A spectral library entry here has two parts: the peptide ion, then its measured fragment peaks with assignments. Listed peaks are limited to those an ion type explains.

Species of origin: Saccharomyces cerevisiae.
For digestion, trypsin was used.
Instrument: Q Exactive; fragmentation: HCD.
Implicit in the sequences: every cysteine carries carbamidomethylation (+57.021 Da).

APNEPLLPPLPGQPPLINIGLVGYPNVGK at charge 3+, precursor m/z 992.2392
204.134 11.9% y2,
211.145 4.8% PL internal,
228.135 4.2% IN internal,
283.140 25.9% b3,
303.202 6.7% y3,
308.197 13.0% LPP internal,
311.173 7.7% PNV internal,
324.227 5.0% PLL internal,
341.145 12.7% PNE internal,
412.184 21.8% b4,
421.279 12.2% PLLP internal,
497.273 8.4% y5-NH3,
514.298 44.1% y5,
535.324 11.6% PPLIN internal,
590.330 43.1% PPLPGQ internal,
622.317 11.1% b6,
648.408 11.8% PPLINI internal,
677.361 8.3% y6,
707.411 10.0% a7,
718.374 10.7% b7-NH3,
734.385 36.1% y7,
735.402 93.5% b7,
825.983 100.0% y16^2,
833.449 14.9% y8,
946.530 4.9% y9,
967.047 5.5% y19^2,
967.547 11.6% y19^2 M+1,
1003.562 43.4% y10,
1042.593 47.9% b10,
1116.650 10.7% y11,
1120.644 18.0% y22^2,
1121.145 41.9% y22^2 M+1,
1230.685 15.8% y12,
1324.725 56.9% b13,
1343.784 9.7% y13,
1553.912 17.4% y15,
1650.970 27.5% y16
Match probability: 0.90

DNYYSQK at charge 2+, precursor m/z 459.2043
84.082 60.5% Imm-K-NH3,
87.056 29.6% Imm-N,
88.040 66.6% a1,
101.072 14.1% Imm-Q,
129.103 100.0% y1-H2O,
130.086 26.3% y1-NH3,
136.076 64.3% Imm-Y,
147.113 91.3% y1,
202.082 35.6% a2,
212.066 14.8% b2-H2O,
213.051 19.7% b2-NH3,
230.077 74.8% b2,
257.161 12.3% y2-H2O,
258.145 21.2% y2-NH3,
345.175 13.9% y3-NH3,
362.204 87.0% y3,
525.267 34.1% y4,
688.327 43.8% y5
Match probability: 0.95

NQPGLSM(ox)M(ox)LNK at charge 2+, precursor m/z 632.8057
101.072 6.1% Imm-Q,
129.103 26.3% y1-H2O,
147.113 8.0% y1,
225.098 5.5% b2-H2O,
226.083 65.7% b2-NH3,
243.109 85.5% b2,
261.155 10.8% y2,
479.754 24.8% y9-CH4SO^2,
511.755 80.1% y9^2,
691.343 7.9% y6-CH4SO,
755.337 14.1% y6,
861.454 8.8% y8-CH4SO,
925.453 15.6% y8,
958.502 80.9% y9-CH4SO,
1022.503 100.0% y9
Match probability: 0.99

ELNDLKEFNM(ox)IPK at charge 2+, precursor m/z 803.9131
120.080 10.6% Imm-F,
129.103 20.6% y1-H2O,
130.086 6.8% y1-NH3,
147.112 12.1% y1,
215.137 11.2% a2,
226.154 12.9% y2-H2O,
230.077 5.7% ND internal,
234.122 9.7% FN-CO internal,
243.132 9.1% b2,
244.166 100.0% y2,
262.120 22.0% FN internal,
357.248 4.7% y3,
454.189 14.6% b4-H2O,
472.205 7.4% b4,
557.290 8.3% a5,
568.310 8.2% y9^2,
585.286 5.1% b5,
616.787 5.2% b10-H2O^2,
625.787 6.9% b10^2,
682.841 12.6% y11^2,
771.912 36.2% p-CH4SO^2,
794.906 23.7% p-H2O^2,
824.408 4.9% b7-H2O,
842.416 7.0% b7,
894.443 18.5% y7,
1022.520 15.6% y8,
1135.621 5.8% y9,
1250.581 5.6% b10,
1346.629 4.9% b11-NH3,
1363.642 13.2% b11,
1364.653 13.2% b11 M+1
Match probability: 0.99